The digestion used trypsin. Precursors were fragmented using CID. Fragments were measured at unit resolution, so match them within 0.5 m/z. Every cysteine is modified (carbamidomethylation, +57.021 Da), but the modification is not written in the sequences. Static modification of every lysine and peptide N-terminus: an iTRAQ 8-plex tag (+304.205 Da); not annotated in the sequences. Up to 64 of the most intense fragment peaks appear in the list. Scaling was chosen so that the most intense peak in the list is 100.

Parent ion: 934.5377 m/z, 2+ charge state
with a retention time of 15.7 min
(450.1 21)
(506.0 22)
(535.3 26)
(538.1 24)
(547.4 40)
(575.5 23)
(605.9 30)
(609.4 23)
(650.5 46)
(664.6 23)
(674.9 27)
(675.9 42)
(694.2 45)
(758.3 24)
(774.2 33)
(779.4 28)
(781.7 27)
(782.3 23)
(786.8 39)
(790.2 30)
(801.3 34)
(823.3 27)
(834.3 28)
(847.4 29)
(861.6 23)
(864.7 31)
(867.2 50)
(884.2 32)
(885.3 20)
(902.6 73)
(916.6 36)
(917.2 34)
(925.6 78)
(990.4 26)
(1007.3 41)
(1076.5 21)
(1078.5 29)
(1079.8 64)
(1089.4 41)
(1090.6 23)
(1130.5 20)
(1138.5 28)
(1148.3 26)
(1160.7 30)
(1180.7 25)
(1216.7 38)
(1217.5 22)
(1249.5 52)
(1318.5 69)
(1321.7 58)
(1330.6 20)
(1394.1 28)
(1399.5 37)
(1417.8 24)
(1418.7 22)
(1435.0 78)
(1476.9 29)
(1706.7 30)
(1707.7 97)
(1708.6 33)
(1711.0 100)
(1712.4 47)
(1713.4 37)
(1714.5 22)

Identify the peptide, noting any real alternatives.
SNIGNAEVAGLSK (99%)

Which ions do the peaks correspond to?
506.0 -> b2 | 538.1 -> y2 | 675.9 -> b4 | 779.4 -> y5 | 790.2 -> b5 | 925.6 -> precursor-H2O^2 | 990.4 -> b7 | 1007.3 -> y7 | 1078.5 -> y8 | 1089.4 -> b8 | 1249.5 -> y10 | 1330.6 -> b11 | 1399.5 -> b12-H2O | 1417.8 -> b12 | 1418.7 -> b12 iso1

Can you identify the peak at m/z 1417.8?
m/z 1417.8 represents b12, namely the first 12 residues (SNIGNAEVAGLS), charge 1+.

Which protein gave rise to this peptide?
High-affinity nicotinic acid transporter (TNA1, P53322), residues 108 to 120.

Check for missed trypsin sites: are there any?
No, none.

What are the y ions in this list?
y2, y5, y7, y8 and y10.